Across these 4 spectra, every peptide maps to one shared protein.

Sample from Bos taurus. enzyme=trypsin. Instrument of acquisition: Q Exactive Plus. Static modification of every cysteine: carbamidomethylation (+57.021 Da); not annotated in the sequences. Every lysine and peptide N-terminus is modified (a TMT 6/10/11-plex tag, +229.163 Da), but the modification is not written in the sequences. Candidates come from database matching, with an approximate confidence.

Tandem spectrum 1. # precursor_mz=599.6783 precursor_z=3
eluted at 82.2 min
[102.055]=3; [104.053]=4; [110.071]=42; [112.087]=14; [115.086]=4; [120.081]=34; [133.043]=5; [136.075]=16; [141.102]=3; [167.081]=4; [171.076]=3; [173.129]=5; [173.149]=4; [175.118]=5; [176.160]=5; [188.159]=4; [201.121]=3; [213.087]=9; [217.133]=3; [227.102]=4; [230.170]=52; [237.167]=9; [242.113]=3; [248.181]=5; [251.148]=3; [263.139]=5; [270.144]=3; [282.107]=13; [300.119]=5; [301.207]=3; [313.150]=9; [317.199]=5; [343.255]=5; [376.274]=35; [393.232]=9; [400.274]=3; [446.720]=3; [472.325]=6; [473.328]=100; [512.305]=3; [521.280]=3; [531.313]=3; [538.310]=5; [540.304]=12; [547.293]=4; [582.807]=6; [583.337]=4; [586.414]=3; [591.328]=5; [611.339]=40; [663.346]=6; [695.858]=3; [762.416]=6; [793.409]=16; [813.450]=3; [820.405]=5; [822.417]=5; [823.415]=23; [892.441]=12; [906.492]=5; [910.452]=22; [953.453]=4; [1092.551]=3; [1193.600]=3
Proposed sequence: YFAPDSLSTIPK
Confidence in the match: high, 99%
Fragment annotation:
m/z 120.081: immonium F
m/z 136.075: immonium Y
m/z 173.129: SL-CO internal
m/z 201.121: SL internal
m/z 213.087: PD internal
m/z 230.170: intact tag
m/z 237.167: y2^2+
m/z 282.107: PDS-H2O internal
m/z 300.119: PDS internal
m/z 376.274: y1
m/z 393.232: b1
m/z 473.328: y2
m/z 512.305: a2
m/z 540.304: b2
m/z 583.337: a3
m/z 586.414: y3
m/z 611.339: b3
m/z 823.415: b5
m/z 892.441: b6-H2O
m/z 910.452: b6
m/z 1092.551: b8-H2O
m/z 1193.600: b9-H2O

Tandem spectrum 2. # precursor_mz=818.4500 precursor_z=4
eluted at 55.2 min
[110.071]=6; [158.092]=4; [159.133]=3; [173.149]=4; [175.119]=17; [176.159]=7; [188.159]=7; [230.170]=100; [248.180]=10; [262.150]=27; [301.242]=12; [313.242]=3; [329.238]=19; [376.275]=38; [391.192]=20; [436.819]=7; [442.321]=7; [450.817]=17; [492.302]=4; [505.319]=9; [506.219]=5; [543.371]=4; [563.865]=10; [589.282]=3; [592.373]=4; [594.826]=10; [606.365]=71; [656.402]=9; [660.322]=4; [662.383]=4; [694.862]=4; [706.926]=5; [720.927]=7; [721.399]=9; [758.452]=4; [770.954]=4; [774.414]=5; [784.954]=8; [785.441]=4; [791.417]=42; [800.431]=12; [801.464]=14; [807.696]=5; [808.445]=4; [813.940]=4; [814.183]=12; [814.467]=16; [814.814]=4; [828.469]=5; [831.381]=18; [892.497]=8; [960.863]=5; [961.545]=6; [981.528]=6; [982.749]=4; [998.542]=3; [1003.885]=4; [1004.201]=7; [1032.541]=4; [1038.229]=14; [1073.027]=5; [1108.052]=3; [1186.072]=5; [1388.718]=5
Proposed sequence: VITKPEGQEQSQVAEKPVEDESR
Confidence in the match: high, 99%
Fragment annotation:
m/z 158.092: y1-NH3
m/z 175.119: y1
m/z 230.170: intact tag
m/z 262.150: y2
m/z 301.242: a1
m/z 329.238: b1
m/z 391.192: y3
m/z 442.321: b2
m/z 450.817: b4^2+
m/z 506.219: y4
m/z 543.371: b3
m/z 563.865: b6^2+
m/z 592.373: b7^2+
m/z 594.826: y8^2+
m/z 656.402: b8^2+
m/z 694.862: y10^2+
m/z 720.927: b9^2+
m/z 784.954: b10^2+
m/z 813.940: prec-H2O^4+
m/z 828.469: b11^2+
m/z 831.381: y7
m/z 892.497: b12^2+
m/z 960.863: b20^3+
m/z 1003.885: b21^3+
m/z 1073.027: y17^2+
m/z 1186.072: y19^2+
m/z 1388.718: y10

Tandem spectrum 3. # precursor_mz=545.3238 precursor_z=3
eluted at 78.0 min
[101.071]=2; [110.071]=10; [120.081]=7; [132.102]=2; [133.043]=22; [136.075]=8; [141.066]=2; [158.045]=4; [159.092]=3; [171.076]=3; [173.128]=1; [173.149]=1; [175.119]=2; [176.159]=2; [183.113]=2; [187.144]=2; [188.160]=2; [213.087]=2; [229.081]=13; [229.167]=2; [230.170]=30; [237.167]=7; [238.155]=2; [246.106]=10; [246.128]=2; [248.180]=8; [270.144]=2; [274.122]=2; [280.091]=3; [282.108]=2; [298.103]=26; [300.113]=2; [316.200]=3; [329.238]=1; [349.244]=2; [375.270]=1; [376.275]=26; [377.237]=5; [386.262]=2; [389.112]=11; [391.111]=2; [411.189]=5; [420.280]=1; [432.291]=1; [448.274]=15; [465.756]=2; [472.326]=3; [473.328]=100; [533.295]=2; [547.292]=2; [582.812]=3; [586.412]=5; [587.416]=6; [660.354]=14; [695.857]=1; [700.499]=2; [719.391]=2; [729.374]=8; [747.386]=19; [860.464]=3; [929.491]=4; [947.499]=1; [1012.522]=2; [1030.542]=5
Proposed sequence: FAPDSLSTIPK
Confidence in the match: high, 99%
Fragment annotation:
m/z 120.081: immonium F
m/z 213.087: PD internal
m/z 230.170: intact tag
m/z 237.167: y2^2+
m/z 349.244: a1
m/z 376.275: y1
m/z 377.237: b1
m/z 420.280: a2
m/z 448.274: b2
m/z 473.328: y2
m/z 586.412: y3
m/z 660.354: b4
m/z 719.391: a5
m/z 729.374: b5-H2O
m/z 747.386: b5
m/z 860.464: b6
m/z 929.491: b7-H2O
m/z 947.499: b7
m/z 1030.542: b8-H2O

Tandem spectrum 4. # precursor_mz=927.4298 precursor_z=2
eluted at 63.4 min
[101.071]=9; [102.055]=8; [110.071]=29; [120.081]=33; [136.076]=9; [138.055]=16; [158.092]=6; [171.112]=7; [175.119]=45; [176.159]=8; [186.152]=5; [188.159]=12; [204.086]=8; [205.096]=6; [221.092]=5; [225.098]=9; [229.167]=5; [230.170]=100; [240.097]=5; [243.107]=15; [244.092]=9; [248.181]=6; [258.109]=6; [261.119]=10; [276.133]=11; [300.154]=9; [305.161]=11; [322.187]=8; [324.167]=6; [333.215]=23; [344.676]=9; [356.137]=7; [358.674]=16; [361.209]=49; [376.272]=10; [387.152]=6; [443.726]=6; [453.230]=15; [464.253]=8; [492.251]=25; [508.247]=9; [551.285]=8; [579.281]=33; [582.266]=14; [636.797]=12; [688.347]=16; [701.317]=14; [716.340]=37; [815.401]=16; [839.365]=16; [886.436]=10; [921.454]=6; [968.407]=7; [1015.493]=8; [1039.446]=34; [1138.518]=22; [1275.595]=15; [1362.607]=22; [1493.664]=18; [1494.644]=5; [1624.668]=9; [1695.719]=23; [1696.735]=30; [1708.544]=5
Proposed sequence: MMSHVAEQEEMFR
Confidence in the match: high, 99%
Fragment annotation:
m/z 101.071: immonium Q
m/z 102.055: immonium E
m/z 110.071: immonium H
m/z 120.081: immonium F
m/z 158.092: y1-NH3
m/z 171.112: VA internal
m/z 175.119: y1
m/z 225.098: SH internal
m/z 230.170: intact tag
m/z 240.097: EQ-H2O internal
m/z 258.109: EQ internal
m/z 300.154: VAE internal
m/z 305.161: y2-NH3
m/z 322.187: y2
m/z 324.167: SHV internal
m/z 333.215: a1
m/z 356.137: MSH internal
m/z 361.209: b1
m/z 387.152: EQE internal
m/z 443.726: b6^2+
m/z 453.230: y3
m/z 464.253: a2
m/z 492.251: b2
m/z 508.247: b7^2+
m/z 551.285: a3
m/z 579.281: b3
m/z 582.266: y4
m/z 636.797: b9^2+
m/z 688.347: a4
m/z 701.317: b10^2+
m/z 716.340: b4
m/z 815.401: b5
m/z 839.365: y6
m/z 886.436: b6
m/z 968.407: y7
m/z 1015.493: b7
m/z 1039.446: y8
m/z 1138.518: y9
m/z 1362.607: y11
m/z 1493.664: y12

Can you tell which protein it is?
Inter-alpha-trypsin inhibitor heavy chain H4 (ITIH4, Q3T052).

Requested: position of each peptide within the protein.
YFAPDSLSTIPK (263-274), FAPDSLSTIPK (264-274), MMSHVAEQEEMFR (523-535), VITKPEGQEQSQVAEKPVEDESR (593-615).

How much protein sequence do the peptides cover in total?
Coverage = 48/916 residues = 5%.